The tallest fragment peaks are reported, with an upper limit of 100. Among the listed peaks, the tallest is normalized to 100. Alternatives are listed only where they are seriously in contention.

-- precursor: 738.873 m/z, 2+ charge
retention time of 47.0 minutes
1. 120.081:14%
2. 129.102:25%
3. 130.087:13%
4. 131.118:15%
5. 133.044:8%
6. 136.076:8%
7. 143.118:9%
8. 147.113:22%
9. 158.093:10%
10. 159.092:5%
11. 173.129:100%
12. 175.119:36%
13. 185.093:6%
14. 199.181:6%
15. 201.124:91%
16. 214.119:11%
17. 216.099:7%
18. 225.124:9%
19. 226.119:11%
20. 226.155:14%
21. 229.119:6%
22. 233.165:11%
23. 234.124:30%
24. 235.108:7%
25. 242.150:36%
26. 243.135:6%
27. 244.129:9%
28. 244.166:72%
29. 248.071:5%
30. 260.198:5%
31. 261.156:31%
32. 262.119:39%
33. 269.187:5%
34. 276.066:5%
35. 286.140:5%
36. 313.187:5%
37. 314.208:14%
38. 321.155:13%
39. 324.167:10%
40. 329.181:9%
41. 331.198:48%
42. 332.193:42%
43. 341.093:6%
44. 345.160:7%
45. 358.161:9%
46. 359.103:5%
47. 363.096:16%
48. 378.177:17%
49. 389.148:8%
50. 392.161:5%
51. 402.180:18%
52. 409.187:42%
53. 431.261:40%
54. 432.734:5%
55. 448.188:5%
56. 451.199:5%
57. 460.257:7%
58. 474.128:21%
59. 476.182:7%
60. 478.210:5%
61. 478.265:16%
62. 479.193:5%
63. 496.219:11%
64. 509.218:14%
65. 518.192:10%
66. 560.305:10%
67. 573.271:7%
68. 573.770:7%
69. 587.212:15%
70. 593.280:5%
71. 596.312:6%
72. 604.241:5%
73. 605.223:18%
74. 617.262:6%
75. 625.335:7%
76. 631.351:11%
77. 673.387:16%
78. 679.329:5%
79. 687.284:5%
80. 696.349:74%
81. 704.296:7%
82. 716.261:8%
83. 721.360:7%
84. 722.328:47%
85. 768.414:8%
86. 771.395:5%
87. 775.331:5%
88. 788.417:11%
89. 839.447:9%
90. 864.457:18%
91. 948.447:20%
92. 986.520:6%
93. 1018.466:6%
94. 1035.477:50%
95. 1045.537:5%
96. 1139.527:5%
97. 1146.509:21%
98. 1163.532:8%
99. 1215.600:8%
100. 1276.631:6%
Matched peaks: 147.11 y1 +K; 261.16 y2 +N; 332.19 y3 +A; 431.26 y4 +V; 560.31 y5 +E; 673.39 y6 +L; 788.42 y7 +D; 948.45 y8 +C[Carbamidomethyl]; 1035.48 y9 +S; 1163.53 y10 +Q; 1276.63 y11 +L; 201.12 b2 +SL; 314.21 b3 +L; 129.10 y1-H2O; 130.09 y1-NH3; 244.13 y2-NH3; 771.40 y7-NH3; 1146.51 y10-NH3; 573.27 y10-H2O++; 173.13 a2; 329.18 internal LQS; 358.16 internal DLE; 363.10 internal SC[Carbamidomethyl]D; 389.15 internal C[Carbamidomethyl]DL; 476.18 internal SC[Carbamidomethyl]DL; 518.19 internal C[Carbamidomethyl]DLE; 133.04 immonium C(cam); 573.77 y10-H2O++ isotope
Likeliest peptide: SLLQSC[Carbamidomethyl]DLEVANK (confidence 0.99)
Modifications: carbamidomethylation on C6; Monoisotopic mass: 1475.7290 Da; Intensity explained: 39%; From protein: Pumilio homolog 3 (PUM3, Q15397); Residues: 605-617

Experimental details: In terms of species, the sample is from Homo sapiens. The sample: clinical group: histologically normal; time: adult; material: CD4+ T cells; extract: basic reversed-phase peptide fractionation; method: basic reversed-phase fractionation, LTQ Orbitrap Elite; fraction: 02. The spectra were recorded with HCD fragmentation.